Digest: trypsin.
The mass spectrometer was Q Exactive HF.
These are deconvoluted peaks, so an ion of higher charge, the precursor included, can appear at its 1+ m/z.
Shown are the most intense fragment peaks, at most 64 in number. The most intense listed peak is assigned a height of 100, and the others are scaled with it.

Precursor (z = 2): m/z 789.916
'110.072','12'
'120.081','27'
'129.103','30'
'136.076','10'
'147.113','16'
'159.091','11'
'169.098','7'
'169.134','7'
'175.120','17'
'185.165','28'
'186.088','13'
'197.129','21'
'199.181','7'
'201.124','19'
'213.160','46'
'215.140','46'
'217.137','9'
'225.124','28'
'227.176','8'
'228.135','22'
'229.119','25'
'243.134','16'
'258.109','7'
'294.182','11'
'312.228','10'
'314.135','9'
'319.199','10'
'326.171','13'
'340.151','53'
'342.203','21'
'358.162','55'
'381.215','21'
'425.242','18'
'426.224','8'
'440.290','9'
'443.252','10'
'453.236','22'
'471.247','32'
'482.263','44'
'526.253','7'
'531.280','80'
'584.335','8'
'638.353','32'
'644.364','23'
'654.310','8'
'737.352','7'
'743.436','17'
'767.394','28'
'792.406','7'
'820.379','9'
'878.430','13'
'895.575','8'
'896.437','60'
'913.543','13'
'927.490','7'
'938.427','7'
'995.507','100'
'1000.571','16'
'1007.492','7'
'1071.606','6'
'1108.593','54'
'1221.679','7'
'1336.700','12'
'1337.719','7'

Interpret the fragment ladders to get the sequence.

The precursor at m/z 789.916 with charge 2+ has a neutral mass of 1577.817 Da.

Start at 19.018 (water plus a proton) and follow the y series from the C-terminus:
y1 147.113: +128.095 = K
y2 294.182: +147.069 = F
y3 381.215: +87.033 = S
y4 482.263: +101.048 = T
y ion 638.353: +156.090 = maybe R, or G + V; order not shown
y ion 767.394: +129.041 = E
y ion 896.437: +129.043 = E
y ion 995.507: +99.070 = V
y ion 1108.593: +113.086 = L/I
y ion 1221.679: +113.086 = L/I
y ion 1336.700: +115.021 = D
Taking the last y ion from MH+ leaves 242.12 = maybe E + L/I, or K + N; order not shown

The b series is read from the N-terminus and starts from a proton (1.007):
b2 243.134: +242.127 = maybe E + L/I, or K + N; order not shown
b3 358.162: +115.028 = D
b4 471.247: +113.085 = L/I
b5 584.335: +113.088 = L/I

That gives [242.127 Da]DLLVEE[156.090 Da]TSFK; these steps do not settle the rest. Read L as L or I.

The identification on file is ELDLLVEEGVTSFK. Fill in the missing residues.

Gap 242.127 -> EL (242.127)
Gap 156.090 -> GV (156.090)
Its calculated mass is 1577.819 Da, and the precursor gives 1577.817.

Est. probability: 0.99
Assignments: y9 995.51; y8 896.44; b3 358.16; y10 1108.59; b3-H2O 340.15; a2 215.14; internal LV 213.16; y4 482.26; b4 471.25; y6 638.35; y1-H2O 129.10; b2-H2O 225.12; y7 767.39; internal LV-CO 185.17; immonium F 120.08; internal LD 229.12; b4-H2O 453.24; internal LDL 342.20; y3 381.22; internal VT 201.12; y1 147.11; b2 243.13; y8-H2O 878.43; y12 1336.70; y2 294.18; a4 443.25; b5 584.34; internal LL 227.18; y11 1221.68; internal LL-CO 199.18